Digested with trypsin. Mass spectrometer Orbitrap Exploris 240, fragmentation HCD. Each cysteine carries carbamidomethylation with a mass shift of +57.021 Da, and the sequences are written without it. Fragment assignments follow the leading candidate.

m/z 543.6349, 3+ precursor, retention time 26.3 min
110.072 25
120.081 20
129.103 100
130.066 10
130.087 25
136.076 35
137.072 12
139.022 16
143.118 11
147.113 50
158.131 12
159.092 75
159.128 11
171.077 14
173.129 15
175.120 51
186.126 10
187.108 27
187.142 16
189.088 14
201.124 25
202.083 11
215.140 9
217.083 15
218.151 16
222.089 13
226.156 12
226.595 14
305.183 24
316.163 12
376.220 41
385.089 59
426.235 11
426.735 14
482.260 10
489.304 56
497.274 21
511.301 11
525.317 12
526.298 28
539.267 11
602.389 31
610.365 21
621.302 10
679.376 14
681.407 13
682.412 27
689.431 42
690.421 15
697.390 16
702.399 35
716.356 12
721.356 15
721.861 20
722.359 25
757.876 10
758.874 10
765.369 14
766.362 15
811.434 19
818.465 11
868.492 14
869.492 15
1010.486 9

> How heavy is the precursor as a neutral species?
From (m/z − 1.00728) × 3 we get 1627.883 Da.

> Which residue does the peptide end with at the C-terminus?
That is lysine (K).

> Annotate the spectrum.
129.103 y1-H2O
130.087 y1-NH3
147.113 y1
201.124 y2-NH3
218.151 y2
226.156 b2
305.183 y3
376.220 y4
482.260 internal PPSSI
489.304 y5
497.274 b5
602.389 y6
679.376 b7-H2O
697.390 b7
811.434 b8
818.465 y8
1010.486 b10-NH3

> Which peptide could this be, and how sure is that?
KPPSSISNESLLASAK
Chance of being right: 99%
Other candidates: none close